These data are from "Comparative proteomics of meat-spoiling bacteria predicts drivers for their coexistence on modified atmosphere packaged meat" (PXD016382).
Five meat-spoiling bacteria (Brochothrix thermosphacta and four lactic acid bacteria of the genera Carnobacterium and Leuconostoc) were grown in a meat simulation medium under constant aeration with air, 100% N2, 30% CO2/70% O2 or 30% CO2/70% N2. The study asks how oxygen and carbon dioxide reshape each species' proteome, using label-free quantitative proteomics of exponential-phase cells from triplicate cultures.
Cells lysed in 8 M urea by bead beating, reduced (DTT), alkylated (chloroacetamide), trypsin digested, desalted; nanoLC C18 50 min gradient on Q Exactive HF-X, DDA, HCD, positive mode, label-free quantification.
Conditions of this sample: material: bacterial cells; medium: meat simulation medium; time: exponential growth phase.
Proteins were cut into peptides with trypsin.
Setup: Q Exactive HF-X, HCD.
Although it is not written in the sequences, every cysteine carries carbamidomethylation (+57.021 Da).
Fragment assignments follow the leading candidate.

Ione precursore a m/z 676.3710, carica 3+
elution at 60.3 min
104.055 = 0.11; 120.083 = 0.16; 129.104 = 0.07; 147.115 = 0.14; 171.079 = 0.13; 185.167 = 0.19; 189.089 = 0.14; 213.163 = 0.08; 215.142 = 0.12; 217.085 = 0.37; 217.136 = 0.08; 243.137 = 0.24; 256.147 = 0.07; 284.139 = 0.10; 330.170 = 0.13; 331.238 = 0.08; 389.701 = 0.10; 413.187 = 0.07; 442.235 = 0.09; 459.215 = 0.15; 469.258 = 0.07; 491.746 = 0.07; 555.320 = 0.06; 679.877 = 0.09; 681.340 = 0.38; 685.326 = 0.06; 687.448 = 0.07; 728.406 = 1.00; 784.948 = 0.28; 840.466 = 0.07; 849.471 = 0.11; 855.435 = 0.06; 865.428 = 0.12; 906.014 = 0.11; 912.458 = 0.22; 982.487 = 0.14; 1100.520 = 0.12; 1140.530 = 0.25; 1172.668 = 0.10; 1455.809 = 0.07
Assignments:
mz,ion
147.115,y1 +K
331.238,y3 +AL
687.448,y6 +KID
1172.668,y10
679.877,y11(2+) +W
1455.809,y12 +P
728.406,y12(2+)
784.948,y13(2+) +L
849.471,y14(2+) +E
906.014,y15(2+) +I
217.085,b2 +TD
330.170,b3 +I
459.215,b4 +E
855.435,b7 +LPW
129.104,y1-H2O
840.466,y14-H2O(2+)
189.089,a2
215.142,internal IE-CO
243.137,internal IE
413.187,internal PWE
Putative peptide: TDIELPWEQLDKIDALK (confident)
PTMs: none
Elemental formula: C92H147N21O30
Explained intensity: 57%
Taxon: Carnobacterium divergens
Observed mass: 2026.091 Da